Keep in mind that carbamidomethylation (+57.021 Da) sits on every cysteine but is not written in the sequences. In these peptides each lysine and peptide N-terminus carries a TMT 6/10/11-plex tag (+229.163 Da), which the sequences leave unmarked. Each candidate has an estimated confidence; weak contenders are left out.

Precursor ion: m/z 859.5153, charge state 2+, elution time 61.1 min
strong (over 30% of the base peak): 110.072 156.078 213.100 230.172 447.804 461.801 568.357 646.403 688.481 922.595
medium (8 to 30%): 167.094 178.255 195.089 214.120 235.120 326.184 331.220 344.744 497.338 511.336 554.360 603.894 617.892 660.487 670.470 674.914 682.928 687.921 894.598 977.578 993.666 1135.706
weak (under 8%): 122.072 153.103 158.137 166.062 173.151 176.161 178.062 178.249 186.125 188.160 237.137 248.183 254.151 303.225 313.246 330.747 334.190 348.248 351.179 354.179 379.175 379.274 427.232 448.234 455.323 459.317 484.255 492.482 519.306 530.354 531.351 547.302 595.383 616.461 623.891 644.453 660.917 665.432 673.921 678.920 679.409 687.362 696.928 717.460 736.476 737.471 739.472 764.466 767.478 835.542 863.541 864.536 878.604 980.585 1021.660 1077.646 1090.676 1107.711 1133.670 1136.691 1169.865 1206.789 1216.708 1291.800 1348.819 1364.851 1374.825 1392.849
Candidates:
  TKPHVNVGTIGH (confidence 0.99)
Modified residues: only the fixed ones | Mass error: +7.0 ppm | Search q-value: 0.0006 | Protein match: Elongation factor Tu (tuf, B8G1W4) | Taxon: Desulfitobacterium hafniense | Observed mass: 1717.016 Da | Specificity: one end was not made by the enzyme | Stretches of unproven order: P3-H4
Peak annotations:
m/z 156.08: y1
m/z 568.36: b6^2+
m/z 213.10: y2
m/z 230.17: intact tag
m/z 110.07: immonium H
m/z 688.48: b2
m/z 646.40: b8^2+
m/z 922.60: b4
m/z 235.12: internal PH
m/z 660.49: a2
m/z 1135.71: b6
m/z 687.92: b9-H2O^2+
m/z 894.60: a4
m/z 195.09: y2-H2O
m/z 617.89: b7^2+
m/z 326.18: y3
m/z 993.67: a5
m/z 331.22: b1
m/z 214.12: internal VN
m/z 670.47: b2-H2O
m/z 1021.66: b5
m/z 448.23: internal PHVN
m/z 1364.85: a9
m/z 547.30: internal PHVNV
m/z 1392.85: b9
m/z 186.13: internal VN-CO
m/z 334.19: internal PHV
m/z 484.26: y5
m/z 455.32: internal KP
m/z 1291.80: b8
m/z 1107.71: a6
m/z 237.14: internal HV
m/z 696.93: b9^2+
m/z 1374.83: b9-H2O
m/z 351.18: internal HVN
m/z 303.23: a1
m/z 427.23: y4

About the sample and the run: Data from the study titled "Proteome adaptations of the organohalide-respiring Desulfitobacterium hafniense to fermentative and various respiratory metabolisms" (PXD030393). The sample was sourced from Desulfitobacterium hafniense DCB-2. Recorded for this sample: strain: DCB-2; material: cells; extract: OFF-Gel peptide fraction; fraction: 12. Digestion enzyme: trypsin. The mass spectrometer used was Orbitrap Fusion Lumos, with HCD as the fragmentation method.